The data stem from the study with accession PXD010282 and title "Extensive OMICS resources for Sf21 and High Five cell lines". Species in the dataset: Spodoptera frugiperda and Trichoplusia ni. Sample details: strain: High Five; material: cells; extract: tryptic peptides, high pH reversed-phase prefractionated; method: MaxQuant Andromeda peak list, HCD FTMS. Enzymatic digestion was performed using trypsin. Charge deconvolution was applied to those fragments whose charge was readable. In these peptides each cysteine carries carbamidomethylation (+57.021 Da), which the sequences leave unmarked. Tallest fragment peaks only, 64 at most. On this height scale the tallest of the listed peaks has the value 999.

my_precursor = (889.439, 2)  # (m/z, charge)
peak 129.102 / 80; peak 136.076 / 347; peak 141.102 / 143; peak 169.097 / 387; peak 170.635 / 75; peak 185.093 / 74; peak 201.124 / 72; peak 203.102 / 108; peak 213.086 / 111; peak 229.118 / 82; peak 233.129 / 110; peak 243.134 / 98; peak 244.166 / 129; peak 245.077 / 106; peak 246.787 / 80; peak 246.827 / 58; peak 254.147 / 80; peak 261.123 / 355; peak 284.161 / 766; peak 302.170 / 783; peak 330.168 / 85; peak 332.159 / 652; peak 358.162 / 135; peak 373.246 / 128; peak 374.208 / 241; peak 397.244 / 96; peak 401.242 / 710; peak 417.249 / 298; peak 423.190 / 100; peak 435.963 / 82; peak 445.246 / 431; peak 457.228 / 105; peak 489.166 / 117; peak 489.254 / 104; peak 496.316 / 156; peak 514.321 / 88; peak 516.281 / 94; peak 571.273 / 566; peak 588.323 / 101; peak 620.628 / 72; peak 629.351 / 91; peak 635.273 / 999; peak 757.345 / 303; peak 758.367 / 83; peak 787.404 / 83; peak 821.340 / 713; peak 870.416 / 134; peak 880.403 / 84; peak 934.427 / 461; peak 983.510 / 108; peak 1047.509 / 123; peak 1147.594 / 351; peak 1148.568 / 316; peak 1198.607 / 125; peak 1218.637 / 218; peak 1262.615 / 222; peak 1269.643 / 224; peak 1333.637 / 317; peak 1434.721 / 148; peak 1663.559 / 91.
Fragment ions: y3+ 423.190; y5+ 635.273; y7+ 821.340; y8+ 934.427; y9+ 1047.509; y10+ 1148.568; y11+ 1262.615; y12+ 1333.637; b2+ 169.097; b3+ 332.159; b4+ 445.246; b5+ 516.281; y1-H2O+ 129.102; y5-CH4SO+ 571.273; y9-CH4SO+ 983.510; y11-CH4SO+ 1198.607; y12-CH4SO+ 1269.643; a2+ 141.102; a4+ 417.249; int(PYL) 374.208; int(EPDM(+15.99)) 489.166; Imm-Y 136.076
Proposed peptide: APYLANTLLGEPDM(+15.99)EK (99%)
Modified residues: oxidation on M14
Calculated mass: 1776.8604 Da
Cleavages seen: 10 of 15
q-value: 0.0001
Protein: Glycerophosphodiester phosphodiesterase 1 isoform X1 (LOC113492359, A0A7E5VBH1)
Protein positions: 358-373
Residues the ladder does not order: A1-P2, G10-E11, P12-D13, M14-K16